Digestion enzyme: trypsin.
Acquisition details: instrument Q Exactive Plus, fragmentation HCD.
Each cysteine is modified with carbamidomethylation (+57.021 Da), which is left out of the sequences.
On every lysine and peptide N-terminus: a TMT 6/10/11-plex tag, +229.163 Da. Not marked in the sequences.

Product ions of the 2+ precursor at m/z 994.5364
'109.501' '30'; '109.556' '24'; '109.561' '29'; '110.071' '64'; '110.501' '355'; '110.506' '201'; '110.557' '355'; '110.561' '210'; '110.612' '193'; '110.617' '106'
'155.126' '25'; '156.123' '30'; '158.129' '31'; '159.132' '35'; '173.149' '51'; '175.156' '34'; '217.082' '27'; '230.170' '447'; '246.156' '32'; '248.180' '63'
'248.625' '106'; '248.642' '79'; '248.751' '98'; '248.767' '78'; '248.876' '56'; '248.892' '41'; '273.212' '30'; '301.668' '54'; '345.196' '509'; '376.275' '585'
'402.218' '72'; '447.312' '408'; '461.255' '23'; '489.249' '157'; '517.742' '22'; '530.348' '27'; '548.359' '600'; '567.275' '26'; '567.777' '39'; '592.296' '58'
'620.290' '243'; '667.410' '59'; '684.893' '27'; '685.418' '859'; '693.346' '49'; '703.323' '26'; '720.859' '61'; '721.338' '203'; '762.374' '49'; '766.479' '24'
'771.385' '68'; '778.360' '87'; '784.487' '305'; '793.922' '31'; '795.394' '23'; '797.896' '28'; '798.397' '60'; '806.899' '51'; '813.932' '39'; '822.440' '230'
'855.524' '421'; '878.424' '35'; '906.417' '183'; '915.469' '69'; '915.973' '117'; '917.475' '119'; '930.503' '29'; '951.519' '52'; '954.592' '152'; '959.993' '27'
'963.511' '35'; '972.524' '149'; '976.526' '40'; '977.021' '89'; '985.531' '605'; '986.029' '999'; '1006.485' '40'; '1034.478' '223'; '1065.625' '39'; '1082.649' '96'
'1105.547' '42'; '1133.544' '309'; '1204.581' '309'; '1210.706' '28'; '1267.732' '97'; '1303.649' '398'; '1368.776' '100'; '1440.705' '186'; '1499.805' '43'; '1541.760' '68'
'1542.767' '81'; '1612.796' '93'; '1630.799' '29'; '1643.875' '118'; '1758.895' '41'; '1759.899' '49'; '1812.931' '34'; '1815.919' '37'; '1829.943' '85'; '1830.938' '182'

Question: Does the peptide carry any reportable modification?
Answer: None to report.

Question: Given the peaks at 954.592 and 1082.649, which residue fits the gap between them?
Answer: For a gap of 128.057, the match is glutamine (Q), with residue mass 128.059.

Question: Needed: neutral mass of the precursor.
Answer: The calculation (m/z − 1.00728) × 2 returns 1987.058 Da.

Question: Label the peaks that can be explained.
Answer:
- 376.28: y(1) +K
- 447.31: y(2) +A
- 548.36: y(3) +T
- 685.42: y(4) +H
- 784.49: y(5) +V
- 855.52: y(6) +A
- 954.59: y(7) +V
- 1082.65: y(8) +Q
- 1210.71: y(9) +Q
- 1267.73: y(10) +G
- 1368.78: y(11) +T
- 684.89: y(11)(2+)
- 1499.81: y(12) +M
- 793.92: y(13)(2+) +S
- 1643.88: y(14) +G
- 822.44: y(14)(2+)
- 345.20: b(1) +D
- 402.22: b(2) +G
- 489.25: b(3) +S
- 620.29: b(4) +M
- 721.34: b(5) +T
- 778.36: b(6) +G
- 906.42: b(7) +Q
- 1034.48: b(8) +Q
- 1133.54: b(9) +V
- 1204.58: b(10) +A
- 1303.65: b(11) +V
- 1440.71: b(12) +H
- 720.86: b(12)(2+)
- 1541.76: b(13) +T
- 771.39: b(13)(2+)
- 1612.80: b(14) +A
- 806.90: b(14)(2+)
- 530.35: y(3)-H2O
- 667.41: y(4)-H2O
- 766.48: y(5)-H2O
- 1065.63: y(8)-NH3
- 813.93: y(14)-NH3(2+)
- 703.32: b(5)-H2O
- 762.37: b(13)-H2O(2+)
- 797.90: b(14)-H2O(2+)
- 461.26: a(3)
- 592.30: a(4)
- 693.35: a(5)
- 878.42: a(7)
- 1006.49: a(8)
- 1105.55: a(9)
- 985.53: parent-H2O(2+)
- 986.03: parent-NH3(2+)
- 110.07: imm. H
- 230.17: tag ion
- 1542.77: b(13) isotope

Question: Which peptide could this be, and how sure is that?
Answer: DGSMTGQQVAVHTAK (99%)

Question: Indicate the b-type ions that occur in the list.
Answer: b1, b2, b3, b4, b5, b6, b7, b8, b9, b10, b11, b12, b13 and b14.

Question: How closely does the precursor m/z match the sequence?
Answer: By calculation the m/z is 994.5354, which means an error of +1.0 ppm.

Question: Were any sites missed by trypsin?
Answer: It has none.

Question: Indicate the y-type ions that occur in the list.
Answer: y1, y2, y3, y4, y5, y6, y7, y8, y9, y10, y11, y12, y13 and y14.